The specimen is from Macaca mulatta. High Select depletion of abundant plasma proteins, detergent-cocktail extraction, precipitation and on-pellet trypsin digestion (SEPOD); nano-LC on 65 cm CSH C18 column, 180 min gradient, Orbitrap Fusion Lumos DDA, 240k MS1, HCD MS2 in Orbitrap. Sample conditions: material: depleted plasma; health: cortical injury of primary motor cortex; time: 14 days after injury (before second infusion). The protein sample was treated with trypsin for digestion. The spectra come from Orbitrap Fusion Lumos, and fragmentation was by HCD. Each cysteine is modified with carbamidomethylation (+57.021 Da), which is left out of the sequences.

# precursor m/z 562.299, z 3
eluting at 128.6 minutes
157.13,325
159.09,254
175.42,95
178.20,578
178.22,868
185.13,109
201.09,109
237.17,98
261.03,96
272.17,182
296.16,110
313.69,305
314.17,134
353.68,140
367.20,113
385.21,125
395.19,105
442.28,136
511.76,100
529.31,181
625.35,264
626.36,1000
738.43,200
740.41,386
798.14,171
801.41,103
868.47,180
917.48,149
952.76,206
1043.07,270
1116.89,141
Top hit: ALWDFALQNPSAVPR
Reliability: high, 99%
Mods: none
Share of listed intensity explained: 42%
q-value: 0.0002
Neutral mass: 1683.875 Da
Assignments:
ion	m/z
y2	272.17
y4	442.28
y5	529.31
y6	626.36
y6²⁺	313.69
y7	740.41
y8	868.47
b2	185.13
a2	157.13
W immonium	159.09